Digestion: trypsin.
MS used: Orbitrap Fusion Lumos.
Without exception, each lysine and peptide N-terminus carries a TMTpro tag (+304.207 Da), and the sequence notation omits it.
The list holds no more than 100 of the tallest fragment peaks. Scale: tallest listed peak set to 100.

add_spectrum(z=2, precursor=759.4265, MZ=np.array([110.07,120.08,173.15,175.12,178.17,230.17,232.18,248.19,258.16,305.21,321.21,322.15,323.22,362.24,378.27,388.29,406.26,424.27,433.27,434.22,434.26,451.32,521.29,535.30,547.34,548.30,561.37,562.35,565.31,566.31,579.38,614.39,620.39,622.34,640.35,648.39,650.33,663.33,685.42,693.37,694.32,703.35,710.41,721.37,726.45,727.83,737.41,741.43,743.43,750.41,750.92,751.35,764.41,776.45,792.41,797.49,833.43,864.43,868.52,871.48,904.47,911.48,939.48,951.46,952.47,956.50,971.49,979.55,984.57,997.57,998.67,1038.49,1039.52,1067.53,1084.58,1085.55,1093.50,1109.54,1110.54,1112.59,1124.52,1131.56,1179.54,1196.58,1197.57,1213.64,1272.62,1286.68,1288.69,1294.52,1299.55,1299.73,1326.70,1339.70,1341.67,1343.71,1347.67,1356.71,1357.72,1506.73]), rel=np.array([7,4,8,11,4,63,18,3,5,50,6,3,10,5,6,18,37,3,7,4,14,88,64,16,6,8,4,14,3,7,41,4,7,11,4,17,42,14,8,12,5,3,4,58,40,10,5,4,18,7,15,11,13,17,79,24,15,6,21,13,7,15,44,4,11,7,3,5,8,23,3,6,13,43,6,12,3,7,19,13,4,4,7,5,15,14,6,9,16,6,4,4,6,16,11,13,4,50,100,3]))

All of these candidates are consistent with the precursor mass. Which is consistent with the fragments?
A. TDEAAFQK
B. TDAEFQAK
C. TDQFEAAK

Answer: A
Matched b and y ions per candidate: 14 for A, 8 for B and 6 for C.

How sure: firm, 99%
Peak labels:
451.32 y1
792.41 b5
521.29 b2
721.37 b4
305.21 intact tag
939.48 b6
1067.53 b7
650.33 b3
579.38 y2
726.45 y3
406.26 b1
797.49 y4
997.57 y6
868.52 y5
911.48 a6
562.35 y2-NH3
764.41 a5
1112.59 y7
693.37 a4
622.34 a3
378.27 a1
979.55 y6-H2O
561.37 y2-H2O
120.08 F immonium
703.35 b4-H2O